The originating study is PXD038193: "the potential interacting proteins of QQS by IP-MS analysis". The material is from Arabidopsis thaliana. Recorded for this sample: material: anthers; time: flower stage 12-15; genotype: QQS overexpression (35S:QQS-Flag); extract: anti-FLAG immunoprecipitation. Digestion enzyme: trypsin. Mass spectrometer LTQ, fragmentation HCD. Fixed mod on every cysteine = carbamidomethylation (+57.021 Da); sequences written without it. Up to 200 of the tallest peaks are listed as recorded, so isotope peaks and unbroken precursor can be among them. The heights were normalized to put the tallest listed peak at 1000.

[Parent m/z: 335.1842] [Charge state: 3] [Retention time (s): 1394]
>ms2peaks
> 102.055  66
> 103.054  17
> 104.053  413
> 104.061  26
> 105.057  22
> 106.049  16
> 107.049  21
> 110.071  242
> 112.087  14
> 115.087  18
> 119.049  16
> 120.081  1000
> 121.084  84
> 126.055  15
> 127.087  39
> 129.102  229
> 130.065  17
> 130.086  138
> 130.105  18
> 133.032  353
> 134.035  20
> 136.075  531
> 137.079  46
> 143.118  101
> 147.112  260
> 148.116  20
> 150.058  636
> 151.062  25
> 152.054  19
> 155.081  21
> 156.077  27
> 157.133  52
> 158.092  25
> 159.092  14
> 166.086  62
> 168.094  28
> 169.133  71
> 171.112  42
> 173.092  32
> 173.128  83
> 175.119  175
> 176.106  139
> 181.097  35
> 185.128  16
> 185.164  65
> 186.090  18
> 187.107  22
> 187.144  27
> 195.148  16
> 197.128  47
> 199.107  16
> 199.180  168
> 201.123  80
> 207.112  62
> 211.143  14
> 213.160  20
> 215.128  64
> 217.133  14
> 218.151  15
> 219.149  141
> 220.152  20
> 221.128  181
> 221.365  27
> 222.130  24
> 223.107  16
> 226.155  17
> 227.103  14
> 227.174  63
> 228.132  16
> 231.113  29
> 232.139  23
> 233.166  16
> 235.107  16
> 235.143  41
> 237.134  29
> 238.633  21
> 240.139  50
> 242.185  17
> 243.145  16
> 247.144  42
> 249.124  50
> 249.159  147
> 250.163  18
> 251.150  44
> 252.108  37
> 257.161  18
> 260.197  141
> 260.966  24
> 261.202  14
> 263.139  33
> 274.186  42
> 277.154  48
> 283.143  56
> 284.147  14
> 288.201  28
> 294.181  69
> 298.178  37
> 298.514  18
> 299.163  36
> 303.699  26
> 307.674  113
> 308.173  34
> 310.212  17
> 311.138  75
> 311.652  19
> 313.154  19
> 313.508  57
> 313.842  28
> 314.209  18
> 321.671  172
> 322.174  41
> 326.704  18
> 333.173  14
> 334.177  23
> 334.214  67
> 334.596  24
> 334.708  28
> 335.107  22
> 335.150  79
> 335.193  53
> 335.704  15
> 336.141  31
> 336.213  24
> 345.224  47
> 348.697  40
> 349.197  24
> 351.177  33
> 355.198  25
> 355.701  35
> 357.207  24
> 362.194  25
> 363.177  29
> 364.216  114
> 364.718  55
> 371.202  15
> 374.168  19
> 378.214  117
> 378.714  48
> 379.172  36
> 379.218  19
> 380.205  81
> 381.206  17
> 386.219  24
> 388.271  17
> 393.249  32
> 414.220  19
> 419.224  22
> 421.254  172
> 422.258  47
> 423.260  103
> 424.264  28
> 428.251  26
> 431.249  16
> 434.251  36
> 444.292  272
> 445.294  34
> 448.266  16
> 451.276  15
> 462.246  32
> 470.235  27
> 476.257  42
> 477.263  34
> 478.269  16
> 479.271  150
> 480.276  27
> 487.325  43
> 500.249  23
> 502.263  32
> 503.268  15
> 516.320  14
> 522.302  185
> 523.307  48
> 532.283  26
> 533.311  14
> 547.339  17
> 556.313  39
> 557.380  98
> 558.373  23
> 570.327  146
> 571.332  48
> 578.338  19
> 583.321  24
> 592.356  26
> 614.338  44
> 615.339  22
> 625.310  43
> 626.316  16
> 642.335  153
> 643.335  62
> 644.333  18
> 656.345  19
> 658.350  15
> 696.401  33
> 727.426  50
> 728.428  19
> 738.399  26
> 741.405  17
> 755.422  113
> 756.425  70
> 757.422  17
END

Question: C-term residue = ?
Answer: M, that is, methionine.

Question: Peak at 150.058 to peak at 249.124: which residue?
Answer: Peak-to-peak difference 99.066; matches valine (V), residue mass 99.068.

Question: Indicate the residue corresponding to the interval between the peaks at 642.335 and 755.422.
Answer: Difference 113.087, in line with leucine or isoleucine (L/I) (residue mass 113.084).

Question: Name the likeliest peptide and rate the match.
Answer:
1. KNHVYLVM, very high

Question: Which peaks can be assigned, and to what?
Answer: 104.05 -> imm(M), 105.06 -> imm(M) 13C, 110.07 -> imm(H), 136.08 -> imm(Y), 137.08 -> imm(Y) 13C, 150.06 -> y1+, 151.06 -> y1+ 13C, 240.14 -> b4++, 243.15 -> b2+, 249.12 -> y2+, 313.15 -> b5-NH3++, 321.67 -> b5++, 322.17 -> b5++ 13C, 351.18 -> internal NHV, 362.19 -> b3-H2O+, 363.18 -> b3-NH3+, 378.21 -> b6++, 378.71 -> b6++ 13C, 379.22 -> b6++ 13C2, 380.21 -> b3+, 381.21 -> b3+ 13C, 451.28 -> a4+, 462.25 -> b4-NH3+, 479.27 -> b4+, 480.28 -> b4+ 13C, 614.34 -> a5+, 615.34 -> a5+ 13C, 625.31 -> b5-NH3+, 626.32 -> b5-NH3+ 13C, 642.34 -> b5+, 643.34 -> b5+ 13C, 644.33 -> b5+ 13C2, 727.43 -> a6+, 728.43 -> a6+ 13C, 738.40 -> b6-NH3+, 755.42 -> b6+, 756.43 -> b6+ 13C, 757.42 -> b6+ 13C2

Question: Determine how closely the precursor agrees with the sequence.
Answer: Theoretical m/z = 335.1846, thus error = -1.3 ppm.

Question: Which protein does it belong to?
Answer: Nitrilase 1 (NIT1, P32961), residues 116 to 123; number of other genes with the same peptide: 2.